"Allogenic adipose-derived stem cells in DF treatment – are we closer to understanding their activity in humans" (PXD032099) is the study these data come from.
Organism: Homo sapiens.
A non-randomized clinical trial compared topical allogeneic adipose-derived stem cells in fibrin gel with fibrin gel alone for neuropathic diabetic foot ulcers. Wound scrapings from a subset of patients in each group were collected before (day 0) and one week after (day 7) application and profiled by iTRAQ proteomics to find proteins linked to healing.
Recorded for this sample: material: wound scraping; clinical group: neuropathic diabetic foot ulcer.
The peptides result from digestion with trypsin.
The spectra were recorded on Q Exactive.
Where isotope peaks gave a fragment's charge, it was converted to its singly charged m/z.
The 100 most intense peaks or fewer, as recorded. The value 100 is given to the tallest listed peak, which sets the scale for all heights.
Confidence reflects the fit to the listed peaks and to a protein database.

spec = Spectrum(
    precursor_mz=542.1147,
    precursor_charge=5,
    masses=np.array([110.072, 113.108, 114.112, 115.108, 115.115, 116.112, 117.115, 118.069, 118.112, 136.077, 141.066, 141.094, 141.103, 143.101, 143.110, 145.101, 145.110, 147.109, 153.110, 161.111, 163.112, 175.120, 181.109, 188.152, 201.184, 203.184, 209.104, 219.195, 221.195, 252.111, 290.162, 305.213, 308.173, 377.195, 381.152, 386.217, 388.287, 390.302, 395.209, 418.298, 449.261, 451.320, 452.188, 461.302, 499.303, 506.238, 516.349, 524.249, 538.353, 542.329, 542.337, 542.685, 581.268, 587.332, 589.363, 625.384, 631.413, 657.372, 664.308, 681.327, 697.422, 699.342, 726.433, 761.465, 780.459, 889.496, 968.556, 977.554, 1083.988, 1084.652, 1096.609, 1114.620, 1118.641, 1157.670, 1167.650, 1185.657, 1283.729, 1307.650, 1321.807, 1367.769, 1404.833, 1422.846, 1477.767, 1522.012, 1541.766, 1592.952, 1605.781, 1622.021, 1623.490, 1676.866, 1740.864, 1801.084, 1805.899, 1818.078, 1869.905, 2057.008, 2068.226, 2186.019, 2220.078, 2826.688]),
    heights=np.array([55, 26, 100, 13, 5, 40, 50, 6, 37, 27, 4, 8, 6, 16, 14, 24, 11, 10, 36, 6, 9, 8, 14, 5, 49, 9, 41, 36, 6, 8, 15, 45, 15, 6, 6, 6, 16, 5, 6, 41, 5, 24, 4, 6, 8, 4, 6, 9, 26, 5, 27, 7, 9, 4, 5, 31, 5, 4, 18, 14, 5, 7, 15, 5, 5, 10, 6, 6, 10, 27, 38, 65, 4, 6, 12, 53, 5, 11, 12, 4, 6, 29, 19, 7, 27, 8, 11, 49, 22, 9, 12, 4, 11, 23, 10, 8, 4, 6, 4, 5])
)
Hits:
1. HAVSEGTK(+304.21)AVTK(+304.21)YTSSK(+304.21) [0.99]
Modifications: an iTRAQ 8-plex tag on K8, an iTRAQ 8-plex tag on K12 and an iTRAQ 8-plex tag on K17; Elemental formula: C98[13C]21H200N31[15N]3O36; Precursor mass error: -4.0 ppm; Cleavages seen: 14 of 16
What each peak is:
451.320 → y1
538.353 → y2
625.384 → y3
726.433 → y4
889.496 → y5
1321.807 → y6
1422.846 → y7
761.465 → y8^2+
1592.952 → y9
209.104 → b2
308.173 → b3
395.209 → b4
524.249 → b5
581.268 → b6
1114.620 → b8
1185.657 → b9
1818.078 → b12
1404.833 → y7-H2O
290.162 → b3-H2O
377.195 → b4-H2O
506.238 → b5-H2O
664.308 → b7-H2O
1096.609 → b8-H2O
1167.650 → b9-H2O
1367.769 → b11-H2O
181.109 → a2
1157.670 → a9
697.422 → internal TK(+304.21)Y
110.072 → Imm-H
136.077 → Imm-Y
305.213 → whole tag
113.108 → tag reporter
114.112 → tag reporter
115.108 → tag reporter
115.115 → tag reporter
116.112 → tag reporter
117.115 → tag reporter
118.112 → tag reporter